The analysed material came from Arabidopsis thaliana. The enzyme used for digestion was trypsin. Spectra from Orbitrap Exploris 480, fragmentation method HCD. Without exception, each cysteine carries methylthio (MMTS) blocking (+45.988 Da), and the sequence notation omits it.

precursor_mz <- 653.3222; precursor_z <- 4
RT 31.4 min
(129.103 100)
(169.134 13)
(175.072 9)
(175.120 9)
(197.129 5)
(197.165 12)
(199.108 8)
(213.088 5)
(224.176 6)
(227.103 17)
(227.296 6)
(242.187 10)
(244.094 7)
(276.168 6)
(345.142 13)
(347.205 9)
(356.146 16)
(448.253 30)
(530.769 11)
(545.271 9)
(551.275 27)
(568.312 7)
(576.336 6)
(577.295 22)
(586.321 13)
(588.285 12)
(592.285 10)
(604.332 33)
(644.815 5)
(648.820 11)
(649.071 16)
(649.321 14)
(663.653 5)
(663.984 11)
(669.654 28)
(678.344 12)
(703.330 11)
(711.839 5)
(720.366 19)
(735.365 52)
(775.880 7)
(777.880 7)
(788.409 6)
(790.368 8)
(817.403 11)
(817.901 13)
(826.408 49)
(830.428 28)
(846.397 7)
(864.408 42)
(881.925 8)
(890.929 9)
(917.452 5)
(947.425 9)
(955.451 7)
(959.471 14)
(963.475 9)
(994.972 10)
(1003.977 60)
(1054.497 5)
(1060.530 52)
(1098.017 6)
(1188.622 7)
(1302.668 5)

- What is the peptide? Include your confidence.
  KLSSSTPEEPDHNKPVEGTETATR
Estimated confidence: 0.99

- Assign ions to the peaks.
  169.134 = int. PV-CO; 175.072 = int. SS; 175.120 = y1; 197.129 = int. PV; 199.108 = int. TP; 213.088 = int. PD; 224.176 = b2-H2O; 227.103 = int. PE; 242.187 = b2; 276.168 = y2; 347.205 = y3; 356.146 = int. PEE; 448.253 = y4; 530.769 = y10(2+); 551.275 = y15(3+); 576.336 = a6; 577.295 = y5; 586.321 = b6-H2O; 592.285 = int. PDHNK; 604.332 = b6; 648.820 = prec-H2O(4+); 649.071 = prec-NH3(4+); 649.321 = prec-NH3(4+) iso1; 669.654 = y18(3+); 678.344 = y6; 703.330 = y19(3+); 720.366 = y13(2+); 735.365 = y7; 775.880 = b14(2+); 777.880 = y14(2+); 790.368 = y22(3+); 817.403 = y15-H2O(2+); 817.901 = y15-NH3(2+); 826.408 = y15(2+); 830.428 = b8; 846.397 = y8-H2O; 864.408 = y8; 881.925 = y16-H2O(2+); 890.929 = y16(2+); 955.451 = y17(2+); 959.471 = b9; 963.475 = y9; 994.972 = y18-H2O(2+); 1003.977 = y18(2+); 1054.497 = y19(2+); 1060.530 = y10; 1098.017 = y20(2+); 1188.622 = y11; 1302.668 = y12

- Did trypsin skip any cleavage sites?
  The peptide has 1, after K1.

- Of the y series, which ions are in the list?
  y1, y2, y3, y4, y5, y6, y7, y8, y9, y10, y11, y12, y13, y14, y15, y16, y17, y18, y19, y20 and y22.

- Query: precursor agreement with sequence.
  The mass error is +1.1 ppm, as the calculated m/z is 653.3215.

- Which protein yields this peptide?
  Nodulin-related protein 2 (At1g13930, Q9XI93), residues 10 to 33; number of other genes with the same peptide: 1.